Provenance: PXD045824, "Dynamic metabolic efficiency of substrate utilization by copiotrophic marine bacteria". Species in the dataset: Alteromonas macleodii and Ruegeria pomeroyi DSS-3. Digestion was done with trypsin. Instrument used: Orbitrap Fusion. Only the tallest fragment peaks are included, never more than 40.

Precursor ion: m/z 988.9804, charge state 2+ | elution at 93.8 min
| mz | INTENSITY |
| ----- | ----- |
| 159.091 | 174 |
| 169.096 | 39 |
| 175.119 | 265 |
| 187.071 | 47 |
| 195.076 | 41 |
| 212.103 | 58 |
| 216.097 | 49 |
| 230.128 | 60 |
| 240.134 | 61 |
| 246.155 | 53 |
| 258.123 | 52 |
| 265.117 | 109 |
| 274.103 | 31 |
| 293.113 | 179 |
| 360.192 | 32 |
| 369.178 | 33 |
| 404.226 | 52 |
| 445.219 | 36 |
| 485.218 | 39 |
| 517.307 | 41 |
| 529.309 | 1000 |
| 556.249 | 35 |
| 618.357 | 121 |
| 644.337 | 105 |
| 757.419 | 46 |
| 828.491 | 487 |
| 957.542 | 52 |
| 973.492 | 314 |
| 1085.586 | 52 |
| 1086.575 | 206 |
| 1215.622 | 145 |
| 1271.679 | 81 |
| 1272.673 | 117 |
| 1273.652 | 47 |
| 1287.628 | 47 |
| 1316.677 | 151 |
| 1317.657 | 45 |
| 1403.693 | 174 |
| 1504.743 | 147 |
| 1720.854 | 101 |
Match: WASGATSTEISELDPSVAR
Reliability: 99%
Calculated mass: 1975.9487 Da; Explained intensity: 60%; Bond coverage: 12 of 18; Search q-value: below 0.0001; From protein: GTP cyclohydrolase FolE2 (folE2, Q5LTR1); Position in protein: 27-45; Precursor neutral mass: 1975.946 Da; Order not shown by the fragments: W1-A2, S3-A5, S11-E12, P15-V17
Fragment annotation:
* 175.119 = y1
* 246.155 = y2
* 529.309 = y5
* 644.337 = y6
* 757.419 = y7
* 973.492 = y9
* 1086.575 = y10
* 1215.622 = y11
* 1316.677 = y12
* 1403.693 = y13
* 1504.743 = y14
* 258.123 = b2
* 556.249 = b6-H2O
* 230.128 = a2
* 216.097 = ASG internal
* 159.091 = immonium W